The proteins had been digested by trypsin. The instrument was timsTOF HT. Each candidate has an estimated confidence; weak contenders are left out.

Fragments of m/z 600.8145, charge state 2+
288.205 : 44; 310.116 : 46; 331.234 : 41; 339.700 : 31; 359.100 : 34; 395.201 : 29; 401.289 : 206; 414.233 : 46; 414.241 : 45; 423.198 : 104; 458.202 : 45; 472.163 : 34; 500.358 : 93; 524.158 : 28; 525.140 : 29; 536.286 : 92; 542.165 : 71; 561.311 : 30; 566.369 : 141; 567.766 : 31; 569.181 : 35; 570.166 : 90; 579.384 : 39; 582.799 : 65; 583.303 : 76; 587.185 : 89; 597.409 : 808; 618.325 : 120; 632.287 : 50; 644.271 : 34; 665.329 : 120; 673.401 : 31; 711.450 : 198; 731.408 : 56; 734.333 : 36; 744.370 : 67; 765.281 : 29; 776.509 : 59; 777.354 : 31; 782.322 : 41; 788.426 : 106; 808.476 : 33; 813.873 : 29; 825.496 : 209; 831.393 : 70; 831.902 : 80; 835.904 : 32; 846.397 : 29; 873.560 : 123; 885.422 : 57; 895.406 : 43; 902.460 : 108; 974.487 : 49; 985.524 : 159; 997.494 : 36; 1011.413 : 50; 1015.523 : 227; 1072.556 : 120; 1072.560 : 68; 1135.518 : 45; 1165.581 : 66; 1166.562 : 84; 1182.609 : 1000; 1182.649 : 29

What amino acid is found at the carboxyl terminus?
Residue: arginine (R).

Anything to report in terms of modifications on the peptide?
Yes, namely carbamidomethylation on C3.

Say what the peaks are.
288.205: y2
401.289: y3
500.358: y4
597.409: y5
711.450: y6
825.496: y7
985.524: y8
1072.556: y9
808.476: y7-17
359.100: b3-17
472.163: b4-18
587.185: b5-17
782.322: b7-18
895.406: b8-18

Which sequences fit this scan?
{"QSC(+57.02)NNPVLLR": "99%"}

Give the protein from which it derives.
prolyl oligopeptidase (D1632_01215, A0A3M7LGG9), residues 657 to 666.